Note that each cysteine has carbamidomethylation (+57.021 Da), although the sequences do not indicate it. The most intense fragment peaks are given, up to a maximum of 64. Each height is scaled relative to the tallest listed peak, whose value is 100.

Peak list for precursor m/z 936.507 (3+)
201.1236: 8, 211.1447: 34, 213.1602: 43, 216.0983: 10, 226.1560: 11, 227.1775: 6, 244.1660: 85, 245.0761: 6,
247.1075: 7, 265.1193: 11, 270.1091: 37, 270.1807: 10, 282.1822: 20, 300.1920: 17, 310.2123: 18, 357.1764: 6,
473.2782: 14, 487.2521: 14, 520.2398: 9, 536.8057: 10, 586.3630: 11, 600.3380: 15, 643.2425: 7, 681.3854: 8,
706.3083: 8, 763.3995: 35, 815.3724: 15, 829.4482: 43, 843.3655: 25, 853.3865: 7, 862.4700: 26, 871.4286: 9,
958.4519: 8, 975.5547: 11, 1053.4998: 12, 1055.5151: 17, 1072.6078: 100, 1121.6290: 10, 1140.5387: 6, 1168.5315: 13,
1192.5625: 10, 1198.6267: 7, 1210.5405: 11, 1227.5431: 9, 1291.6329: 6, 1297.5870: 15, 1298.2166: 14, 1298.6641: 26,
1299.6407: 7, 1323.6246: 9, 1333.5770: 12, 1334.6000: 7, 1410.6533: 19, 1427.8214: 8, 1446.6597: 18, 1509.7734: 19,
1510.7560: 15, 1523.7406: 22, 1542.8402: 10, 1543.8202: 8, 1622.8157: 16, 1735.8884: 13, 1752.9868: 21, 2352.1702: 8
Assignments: 201.1236 -> int. SL, 211.1447 -> int. PL, 213.1602 -> b2, 226.1560 -> y2-H2O, 227.1775 -> int. LI, 244.1660 -> y2, 245.0761 -> int. DE, 282.1822 -> b3-H2O, 300.1920 -> b3, 310.2123 -> int. PLV, 357.1764 -> int. IQD, 473.2782 -> int. PLVY, 487.2521 -> y4, 520.2398 -> int. YIQD, 536.8057 -> y9^2+, 586.3630 -> int. PLVYI, 600.3380 -> y5, 681.3854 -> int. PLN(deam)ELI, 763.3995 -> y6, 862.4700 -> y7, 975.5547 -> y8, 1055.5151 -> b9, 1072.6078 -> y9, 1427.8214 -> y12, 1542.8402 -> y13, 1622.8157 -> b14, 1735.8884 -> b15, 1752.9868 -> y15
Sequence: IVSLDENFHPLN(deam)ELIPLVYIQDPK, probability 0.90
Modifications: deamidation on N12; Calculated mass: 2806.4793 Da; Matched intensity: 55%; Cleavages seen: 13 of 23; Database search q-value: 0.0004; Protein match: Alpha-2-macroglobulin (LOC103669158, A0A384CLK6); Location: 173-196; Measured neutral mass: 2806.499 Da; Order not fixed by the main ion series: I1-V2, L4-H9, P10-L11, E13-L14, Q21-D22, P23-K24

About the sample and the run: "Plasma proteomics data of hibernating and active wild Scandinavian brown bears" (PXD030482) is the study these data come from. Biological source: Ursus arctos arctos. Experimental condition: material: blood plasma (EDTA); extract: 50K MWCO filter permeate. Digestion protease: trypsin. Mass spectrometer Q Exactive HF, fragmentation HCD.